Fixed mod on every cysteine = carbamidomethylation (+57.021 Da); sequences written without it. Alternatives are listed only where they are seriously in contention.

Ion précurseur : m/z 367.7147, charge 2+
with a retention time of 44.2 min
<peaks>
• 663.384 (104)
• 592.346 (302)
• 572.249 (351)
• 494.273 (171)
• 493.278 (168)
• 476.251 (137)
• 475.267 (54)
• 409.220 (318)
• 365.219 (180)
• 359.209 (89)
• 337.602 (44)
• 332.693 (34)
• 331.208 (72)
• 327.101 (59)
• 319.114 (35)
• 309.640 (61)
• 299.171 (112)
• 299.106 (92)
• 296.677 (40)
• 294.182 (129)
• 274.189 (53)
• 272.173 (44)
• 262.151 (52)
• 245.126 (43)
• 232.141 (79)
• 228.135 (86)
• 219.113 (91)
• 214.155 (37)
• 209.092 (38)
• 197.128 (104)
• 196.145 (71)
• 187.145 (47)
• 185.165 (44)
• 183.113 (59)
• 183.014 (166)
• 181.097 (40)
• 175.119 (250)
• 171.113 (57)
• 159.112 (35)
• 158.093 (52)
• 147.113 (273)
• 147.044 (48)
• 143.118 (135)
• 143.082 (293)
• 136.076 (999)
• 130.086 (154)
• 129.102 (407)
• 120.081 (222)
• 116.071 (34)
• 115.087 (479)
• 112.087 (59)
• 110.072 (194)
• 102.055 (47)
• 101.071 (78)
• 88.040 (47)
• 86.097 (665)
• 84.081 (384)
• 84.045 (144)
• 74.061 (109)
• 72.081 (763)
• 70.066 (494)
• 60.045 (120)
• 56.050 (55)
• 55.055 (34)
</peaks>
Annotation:
147.113	y1 +K
294.182	y2 +F
365.219	y3 +A
493.278	y4 +Q
592.346	y5 +V
296.677	y5(2+)
663.384	y6 +A
143.082	b2 +AA
129.102	y1-18
130.086	y1-17
475.267	y4-18
476.251	y4-17
115.087	a2
214.155	a3
299.171	int(AVQ)
72.081	immonium V
84.045	immonium Q-17
84.081	immonium K-17
101.071	immonium Q
120.081	immonium F
Putative peptide: AAVQAFK
Chance of being right: 99%
Other contenders: none found
Elemental formula: C34H55N9O9
Calculated monoisotopic mass: 733.4123 Da
Intensity explained: 44%
Bond coverage: 6 of 6
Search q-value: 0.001
Observed mass: 733.415 Da

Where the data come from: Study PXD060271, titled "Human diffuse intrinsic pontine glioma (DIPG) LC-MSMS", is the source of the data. organism=Homo sapiens. Protease used: trypsin. Instrument used: Q Exactive HF. Fragmentation used: HCD.